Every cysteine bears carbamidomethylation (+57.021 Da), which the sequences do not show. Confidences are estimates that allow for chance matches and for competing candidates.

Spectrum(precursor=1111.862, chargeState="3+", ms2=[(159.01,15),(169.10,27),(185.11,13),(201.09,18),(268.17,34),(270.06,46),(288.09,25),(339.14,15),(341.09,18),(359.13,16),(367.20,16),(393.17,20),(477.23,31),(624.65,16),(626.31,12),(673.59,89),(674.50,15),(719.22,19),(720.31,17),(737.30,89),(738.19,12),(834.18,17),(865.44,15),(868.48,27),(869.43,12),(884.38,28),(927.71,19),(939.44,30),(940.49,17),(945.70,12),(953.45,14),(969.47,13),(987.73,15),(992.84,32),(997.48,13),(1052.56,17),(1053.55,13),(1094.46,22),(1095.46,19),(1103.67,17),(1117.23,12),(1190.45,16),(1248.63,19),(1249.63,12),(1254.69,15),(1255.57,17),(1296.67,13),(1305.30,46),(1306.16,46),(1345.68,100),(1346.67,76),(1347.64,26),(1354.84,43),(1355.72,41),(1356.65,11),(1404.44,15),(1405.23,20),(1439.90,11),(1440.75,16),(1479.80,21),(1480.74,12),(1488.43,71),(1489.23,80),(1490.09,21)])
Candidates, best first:
1. GTEAPAVVTEEEDDDEETAPPVIAPR[Label:13C(6)15N(4)]PDHTK[Label:13C(6)15N(2)] 99%
PTMs: a heavy SILAC label on R26 and a heavy SILAC label on K31
Chemical formula: C128[13C]12H219N31[15N]6O56
Intensity explained: 48%
Cleavages seen: 14 of 30
Protein match: Serine/threonine-protein kinase PAK 2 (PAK2, Q13177)
Organism: Homo sapiens
Interpreted peaks:
393.17,y3+
868.48,y7+
939.44,y8+
1052.56,y9+
1248.63,y11+
1345.68,y12+
673.59,y12++
1190.45,y21++
1254.69,y22++
1305.30,y23++
1354.84,y24++
1439.90,y26++
1488.43,y27++
992.84,y27+++
159.01,b2+
288.09,b3+
359.13,b4+
626.31,b7+
270.06,b3-H2O+
341.09,b4-H2O+
869.43,y7+ M+1
940.49,y8+ M+1
1053.55,y9+ M+1
1249.63,y11+ M+1
1346.67,y12+ M+1

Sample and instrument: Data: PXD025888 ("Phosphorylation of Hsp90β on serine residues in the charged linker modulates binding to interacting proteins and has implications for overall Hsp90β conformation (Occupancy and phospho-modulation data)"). Sample from Homo sapiens. MS used: Orbitrap Fusion. MS2 resolution: low (0.5 m/z tolerance).